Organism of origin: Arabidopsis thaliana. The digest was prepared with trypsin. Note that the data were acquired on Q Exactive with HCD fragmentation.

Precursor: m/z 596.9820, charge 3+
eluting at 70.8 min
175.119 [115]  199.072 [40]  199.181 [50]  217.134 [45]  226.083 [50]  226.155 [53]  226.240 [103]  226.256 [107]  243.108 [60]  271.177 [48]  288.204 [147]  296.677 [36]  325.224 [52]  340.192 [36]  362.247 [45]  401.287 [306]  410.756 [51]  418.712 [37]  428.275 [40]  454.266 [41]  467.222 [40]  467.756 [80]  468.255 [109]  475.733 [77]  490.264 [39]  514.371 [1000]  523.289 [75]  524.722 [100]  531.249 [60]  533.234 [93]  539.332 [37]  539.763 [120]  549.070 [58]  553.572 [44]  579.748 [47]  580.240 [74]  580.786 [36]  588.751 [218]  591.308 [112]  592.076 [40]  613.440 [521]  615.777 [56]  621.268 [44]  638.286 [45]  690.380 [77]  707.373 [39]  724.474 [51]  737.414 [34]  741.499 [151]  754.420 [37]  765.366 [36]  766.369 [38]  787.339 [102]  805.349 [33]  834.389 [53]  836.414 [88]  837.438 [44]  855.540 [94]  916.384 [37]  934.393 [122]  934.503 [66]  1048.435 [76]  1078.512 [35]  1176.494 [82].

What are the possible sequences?
KPVES(+79.97)PSENQVLILR
Certainty: 99%

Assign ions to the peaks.
175.119 (y_1), 226.155 (b_2), 243.108 (int. NQ), 271.177 (y_2-NH3), 288.204 (y_2), 325.224 (b_3), 401.287 (y_3), 418.712 (b_8-H3PO4++), 428.275 (y_7++), 454.266 (b_4), 475.733 (b_9-H3PO4++), 514.371 (y_4), 523.289 (b_5-H3PO4), 524.722 (b_9++), 539.763 (b_10-H3PO4++), 579.748 (b_10-H2O++), 580.240 (b_10-NH3++), 588.751 (b_10++), 591.308 (p-NH3+++), 613.440 (y_5), 621.268 (b_5), 638.286 (b_11++), 707.373 (b_7-H3PO4), 724.474 (y_6-NH3), 741.499 (y_6), 787.339 (b_7-H2O), 805.349 (b_7), 836.414 (b_8-H3PO4), 855.540 (y_7), 916.384 (b_8-H2O), 934.393 (b_8), 1048.435 (b_9), 1078.512 (b_10-H3PO4), 1176.494 (b_10)

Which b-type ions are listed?
b2, b3, b4, b5, b7, b8, b9, b10 and b11.

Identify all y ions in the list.
y1, y2, y3, y4, y5, y6 and y7.

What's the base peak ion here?
Peak at m/z 514.371, assigned y_4: the last 4 residues (LILR), charge 1+.